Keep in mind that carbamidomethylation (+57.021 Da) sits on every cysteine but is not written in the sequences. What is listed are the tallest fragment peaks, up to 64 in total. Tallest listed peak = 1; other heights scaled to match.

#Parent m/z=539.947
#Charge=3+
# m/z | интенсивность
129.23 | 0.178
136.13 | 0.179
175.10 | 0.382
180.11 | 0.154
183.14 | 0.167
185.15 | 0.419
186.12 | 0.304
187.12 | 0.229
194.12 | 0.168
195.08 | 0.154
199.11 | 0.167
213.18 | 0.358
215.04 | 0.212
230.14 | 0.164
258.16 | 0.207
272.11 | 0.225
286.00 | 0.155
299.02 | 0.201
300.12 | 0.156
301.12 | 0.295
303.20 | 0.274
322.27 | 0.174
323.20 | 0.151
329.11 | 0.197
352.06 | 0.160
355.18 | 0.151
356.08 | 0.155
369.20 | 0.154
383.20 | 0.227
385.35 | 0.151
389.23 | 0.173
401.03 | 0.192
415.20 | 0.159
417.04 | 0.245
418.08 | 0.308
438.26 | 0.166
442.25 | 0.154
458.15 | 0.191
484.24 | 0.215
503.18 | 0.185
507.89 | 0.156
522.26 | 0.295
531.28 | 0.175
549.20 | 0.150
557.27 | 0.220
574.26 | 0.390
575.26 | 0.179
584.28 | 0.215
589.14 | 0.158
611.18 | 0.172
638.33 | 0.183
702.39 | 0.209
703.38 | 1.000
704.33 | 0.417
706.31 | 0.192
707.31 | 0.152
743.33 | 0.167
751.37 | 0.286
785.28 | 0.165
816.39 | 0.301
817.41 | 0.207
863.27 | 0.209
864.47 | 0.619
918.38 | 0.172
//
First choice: ANMTGVDLIEANLTR
Confidence: 99%
Modified residues: none; Calculated mass: 1616.8192 Da; Backbone bonds with an ion: 6 of 14; Source protein: Pentapeptide repeat (Tery_3775, Q10Y52); Position in protein: 160-174; Species: Trichodesmium erythraeum; Neutral mass: 1616.819 Da; Residues the ladder does not order: A1-T4, G5-L8, E10-A11, L13-T14
Explained peaks: 175.10 [y1]; 258.16 [y2-H2O]; 389.23 [y3]; 418.08 [b4]; 458.15 [b5-NH3 or b9^2+]; 503.18 [y4]; 557.27 [b6-NH3 or y5-NH3]; 574.26 [b6 or y5]; 703.38 [y6]; 704.33 [y6 iso1]; 816.39 [y7]

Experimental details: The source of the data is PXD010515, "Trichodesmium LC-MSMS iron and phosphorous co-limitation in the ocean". The sample comes from Trichodesmium erythraeum IMS101. Sample conditions: strain: IMS101. Proteins were digested with trypsin. Instrument for these spectra: Orbitrap Fusion. Expect fragment mass errors of up to 0.5 m/z.